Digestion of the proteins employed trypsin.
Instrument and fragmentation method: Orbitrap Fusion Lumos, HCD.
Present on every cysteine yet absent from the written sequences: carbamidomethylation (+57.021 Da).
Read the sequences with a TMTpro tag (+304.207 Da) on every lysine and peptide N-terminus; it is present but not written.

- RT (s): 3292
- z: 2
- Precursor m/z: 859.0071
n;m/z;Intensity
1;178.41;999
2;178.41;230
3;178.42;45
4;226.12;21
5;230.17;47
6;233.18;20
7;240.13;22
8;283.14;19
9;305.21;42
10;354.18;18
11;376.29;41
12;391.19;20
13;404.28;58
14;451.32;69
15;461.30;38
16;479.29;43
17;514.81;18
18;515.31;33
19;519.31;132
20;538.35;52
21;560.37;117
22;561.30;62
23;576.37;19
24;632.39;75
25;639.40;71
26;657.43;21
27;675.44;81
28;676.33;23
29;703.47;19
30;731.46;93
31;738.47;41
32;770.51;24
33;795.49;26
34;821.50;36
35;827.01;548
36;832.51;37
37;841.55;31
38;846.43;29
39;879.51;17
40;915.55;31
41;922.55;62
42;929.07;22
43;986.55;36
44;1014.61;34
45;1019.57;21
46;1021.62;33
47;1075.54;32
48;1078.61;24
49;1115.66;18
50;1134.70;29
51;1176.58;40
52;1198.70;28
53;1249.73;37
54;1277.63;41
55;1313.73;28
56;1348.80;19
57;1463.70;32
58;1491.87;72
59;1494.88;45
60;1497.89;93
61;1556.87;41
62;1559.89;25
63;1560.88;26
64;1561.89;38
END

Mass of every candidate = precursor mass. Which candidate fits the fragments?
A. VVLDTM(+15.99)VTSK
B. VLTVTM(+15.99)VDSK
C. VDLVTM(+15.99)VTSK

It is C, VDLVTM(+15.99)VTSK. Matched b and y ions: 10 for A, 4 for B and 13 for C.

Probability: 0.99
Labelled peaks: [(305.21, "intact tag"), (376.29, "a1"), (404.28, "b1"), (451.32, "y1"), (519.31, "b2"), (538.35, "y2"), (632.39, "b3"), (639.40, "y3"), (703.47, "a4"), (731.46, "b4"), (738.47, "y4"), (821.50, "y5-CH4SO"), (827.01, "prec-CH4SO 2+"), (832.51, "b5"), (915.55, "b6-CH4SO"), (922.55, "y6-CH4SO"), (986.55, "y6"), (1014.61, "b7-CH4SO"), (1021.62, "y7-CH4SO"), (1078.61, "b7"), (1115.66, "b8-CH4SO"), (1134.70, "y8-CH4SO"), (1198.70, "y8"), (1249.73, "y9-CH4SO"), (1313.73, "y9")]